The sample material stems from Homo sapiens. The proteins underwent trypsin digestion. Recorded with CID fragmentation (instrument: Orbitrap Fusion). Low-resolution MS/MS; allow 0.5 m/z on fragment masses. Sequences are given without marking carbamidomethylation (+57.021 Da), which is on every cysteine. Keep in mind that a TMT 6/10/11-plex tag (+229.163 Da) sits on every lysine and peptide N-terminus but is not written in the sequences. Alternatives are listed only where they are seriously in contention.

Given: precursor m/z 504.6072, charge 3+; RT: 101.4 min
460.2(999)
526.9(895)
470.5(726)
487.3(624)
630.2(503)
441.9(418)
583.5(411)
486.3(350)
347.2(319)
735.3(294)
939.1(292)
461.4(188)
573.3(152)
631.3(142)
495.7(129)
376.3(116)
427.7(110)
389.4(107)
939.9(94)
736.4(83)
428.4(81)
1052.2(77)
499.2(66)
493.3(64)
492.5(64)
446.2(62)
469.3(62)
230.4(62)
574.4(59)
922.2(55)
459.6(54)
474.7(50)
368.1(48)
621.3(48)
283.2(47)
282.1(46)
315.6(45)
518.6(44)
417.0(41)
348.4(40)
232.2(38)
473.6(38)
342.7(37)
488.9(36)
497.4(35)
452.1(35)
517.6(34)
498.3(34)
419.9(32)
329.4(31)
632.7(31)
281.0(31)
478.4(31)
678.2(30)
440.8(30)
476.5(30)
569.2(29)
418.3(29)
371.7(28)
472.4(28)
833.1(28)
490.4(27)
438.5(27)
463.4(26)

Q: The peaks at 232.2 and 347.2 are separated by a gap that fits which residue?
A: The peaks are 115.0 apart, matching aspartate (D) with residue mass 115.0.

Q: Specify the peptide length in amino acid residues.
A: Number of residues: 11.

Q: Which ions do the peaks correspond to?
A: 232.2 (y2), 315.6 (y6 2+), 347.2 (y3), 389.4 (y7 2+), 441.9 (b5 2+), 446.2 (y8 2+), 460.2 (y4), 461.4 (y4 iso1), 470.5 (b6 2+), 526.9 (b7 2+), 573.3 (y5), 583.5 (b8 2+), 621.3 (b3), 630.2 (y6), 631.3 (y6 iso1), 735.3 (b4), 736.4 (b4 iso1)

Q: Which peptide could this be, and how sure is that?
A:
1. YVENFGLIDGR 99%

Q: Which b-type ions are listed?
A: b3, b4, b5, b6, b7 and b8.

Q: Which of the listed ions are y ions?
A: y2, y3, y4, y5, y6, y7 and y8.

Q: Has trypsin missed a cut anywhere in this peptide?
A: Missed sites: 0.